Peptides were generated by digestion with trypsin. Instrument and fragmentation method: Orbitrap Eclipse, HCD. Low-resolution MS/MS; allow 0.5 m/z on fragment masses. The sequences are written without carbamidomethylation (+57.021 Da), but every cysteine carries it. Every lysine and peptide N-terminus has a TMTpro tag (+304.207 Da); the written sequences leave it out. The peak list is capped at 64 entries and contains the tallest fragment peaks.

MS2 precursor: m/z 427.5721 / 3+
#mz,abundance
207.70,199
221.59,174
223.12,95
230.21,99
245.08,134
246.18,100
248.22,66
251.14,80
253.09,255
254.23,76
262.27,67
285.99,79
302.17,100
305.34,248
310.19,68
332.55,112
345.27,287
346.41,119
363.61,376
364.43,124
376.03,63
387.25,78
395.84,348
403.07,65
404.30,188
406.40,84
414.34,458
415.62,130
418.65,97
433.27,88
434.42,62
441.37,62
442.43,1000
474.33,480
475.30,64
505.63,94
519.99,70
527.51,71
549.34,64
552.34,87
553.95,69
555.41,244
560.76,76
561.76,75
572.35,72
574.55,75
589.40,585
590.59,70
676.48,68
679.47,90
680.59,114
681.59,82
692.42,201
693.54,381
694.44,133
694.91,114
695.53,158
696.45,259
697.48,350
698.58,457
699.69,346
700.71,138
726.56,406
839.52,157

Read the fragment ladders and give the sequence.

The precursor is at m/z 427.5721, its charge is 3+, and its neutral mass is 1279.694 Da.

Reading the y ions from the C-terminus, with water plus a proton (19.018) as the start:
y? 345.27: +326.25 = possibly Y + Y
y? 474.33: +129.06 = E
y? 589.40: +115.07 = D
y? 726.56: +137.16 = H
y? 839.52: +112.96 = L/I
Gap between the last y ion and the whole peptide (MH+): 441.18 = H with the terminal +304.21

b series, read from the N-terminus, starting from a proton (1.007):
b1 442.43: +441.42 = H with the terminal +304.21
b2 555.41: +112.98 = L/I
b3 692.42: +137.01 = H

These steps get as far as HLHDE{326.25}, leaving the gaps open. I and L are not distinguished.

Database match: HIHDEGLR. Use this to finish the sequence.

326.25 = GLR (calculated 326.207)
Total: 1279.696 Da calculated, 1279.694 Da from the precursor.

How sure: 98%
Fragment ions: {"y3": 345.27, "y6^2": 363.61, "b4^2": 404.30, "a1": 414.34, "b1": 442.43, "y4": 474.33, "y4 M+1": 475.30, "a2": 527.51, "b7^2": 553.95, "b2": 555.41, "y5-NH3": 572.35, "y5": 589.40, "y5 M+1": 590.59, "b3": 692.42, "y6": 726.56, "y7": 839.52}